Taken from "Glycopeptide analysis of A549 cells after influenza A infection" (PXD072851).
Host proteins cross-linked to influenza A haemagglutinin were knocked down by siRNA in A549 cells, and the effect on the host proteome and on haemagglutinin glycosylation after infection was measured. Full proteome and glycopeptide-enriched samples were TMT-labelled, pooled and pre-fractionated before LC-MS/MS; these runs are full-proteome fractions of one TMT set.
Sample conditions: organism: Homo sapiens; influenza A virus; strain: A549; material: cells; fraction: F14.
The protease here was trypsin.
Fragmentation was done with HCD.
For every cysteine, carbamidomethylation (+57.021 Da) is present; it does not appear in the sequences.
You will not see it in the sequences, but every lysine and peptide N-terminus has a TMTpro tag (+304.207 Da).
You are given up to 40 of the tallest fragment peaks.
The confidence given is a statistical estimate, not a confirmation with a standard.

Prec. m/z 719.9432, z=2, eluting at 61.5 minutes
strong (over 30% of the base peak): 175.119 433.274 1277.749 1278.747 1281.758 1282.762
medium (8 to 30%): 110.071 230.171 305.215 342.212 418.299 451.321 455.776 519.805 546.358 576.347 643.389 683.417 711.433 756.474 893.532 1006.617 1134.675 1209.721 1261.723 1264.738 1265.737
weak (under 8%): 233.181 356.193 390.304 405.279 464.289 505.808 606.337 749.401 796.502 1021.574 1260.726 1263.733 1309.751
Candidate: QLHLNQLIR
Confidence: 99%
Modified residues: only the fixed ones; Calculated monoisotopic mass: 1437.8741 Da; Mass error: -1.5 ppm; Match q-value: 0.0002; Precursor neutral mass: 1437.872 Da; Residues whose order the peaks leave open: none
Explained peaks:
imm H: 110.071
y1: 175.119
cleaved tag: 305.215
int(LNQ): 356.193
a1: 405.279
b1: 433.274
b5^2+: 455.776
b6^2+: 519.805
b2: 546.358
b7^2+: 576.347
y5: 643.389
b3: 683.417
precursor-NH3^2+: 711.433
y6: 756.474
b4: 796.502
y7: 893.532
y8: 1006.617
b6-NH3: 1021.574